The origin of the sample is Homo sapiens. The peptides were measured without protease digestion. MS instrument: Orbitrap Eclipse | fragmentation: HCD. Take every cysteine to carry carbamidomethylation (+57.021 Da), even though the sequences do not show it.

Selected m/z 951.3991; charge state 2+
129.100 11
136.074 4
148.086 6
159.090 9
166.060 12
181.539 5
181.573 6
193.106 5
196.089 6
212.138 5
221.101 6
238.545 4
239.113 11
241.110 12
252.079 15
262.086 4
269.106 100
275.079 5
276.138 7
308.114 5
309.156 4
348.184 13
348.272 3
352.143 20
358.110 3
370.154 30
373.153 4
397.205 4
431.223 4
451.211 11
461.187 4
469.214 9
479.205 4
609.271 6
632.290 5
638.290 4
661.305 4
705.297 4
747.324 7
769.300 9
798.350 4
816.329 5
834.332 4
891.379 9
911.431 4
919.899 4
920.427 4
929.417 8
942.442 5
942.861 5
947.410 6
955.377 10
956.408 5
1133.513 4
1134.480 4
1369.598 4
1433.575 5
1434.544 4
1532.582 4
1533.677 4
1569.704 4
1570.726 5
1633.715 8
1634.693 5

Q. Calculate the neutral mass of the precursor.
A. Neutral mass = 2 × (m/z − 1.00728) = 1900.784 Da.

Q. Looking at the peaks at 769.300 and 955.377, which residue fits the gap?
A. The spacing of 186.077 matches tryptophan (W), whose residue mass is 186.079.

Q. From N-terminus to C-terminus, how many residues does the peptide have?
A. Number of residues: 15.

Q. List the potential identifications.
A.
#1 MHTVYDSIWCNM(+15.99)KSN (99%)

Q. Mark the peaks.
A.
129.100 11 ?
136.074 4 Imm-Y
148.086 6 ?
159.090 9 Imm-W
166.060 12 ?
181.539 5 ?
181.573 6 ?
193.106 5 ?
196.089 6 ?
212.138 5 ?
221.101 6 ?
238.545 4 ?
239.113 11 internal-HT
241.110 12 a2
252.079 15 ?
262.086 4 internal-NM(+15.99)
269.106 100 b2
275.079 5 internal-CN
276.138 7 internal-M(+15.99)K
308.114 5 ?
309.156 4 ?
348.184 13 y3
348.272 3 ?
352.143 20 b3-H2O
358.110 3 ?
370.154 30 b3
373.153 4 ?
397.205 4 ?
431.223 4 y4-CH4SO
451.211 11 b4-H2O
461.187 4 ?
469.214 9 b4
479.205 4 ?
609.271 6 y5
632.290 5 b5
638.290 4 ?
661.305 4 ?
705.297 4 y6-CH4SO
747.324 7 b6
769.300 9 y6
798.350 4 ?
816.329 5 b7-H2O
834.332 4 b7
891.379 9 y7-CH4SO
911.431 4 ?
919.899 4 ?
920.427 4 ?
929.417 8 b8-H2O
942.442 5 ?
942.861 5 ?
947.410 6 ?
955.377 10 y7
956.408 5 ?
1133.513 4 b9
1134.480 4 ?
1369.598 4 ?
1433.575 5 y11
1434.544 4 ?
1532.582 4 ?
1533.677 4 ?
1569.704 4 y13-CH4SO
1570.726 5 ?
1633.715 8 y13
1634.693 5 ?

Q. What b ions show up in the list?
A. b2, b3, b4, b5, b6, b7 and b9.

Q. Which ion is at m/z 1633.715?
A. For m/z 1633.715, the assignment is y13: the last 13 residues (TVYDSIWCNMKSN), charge 1+.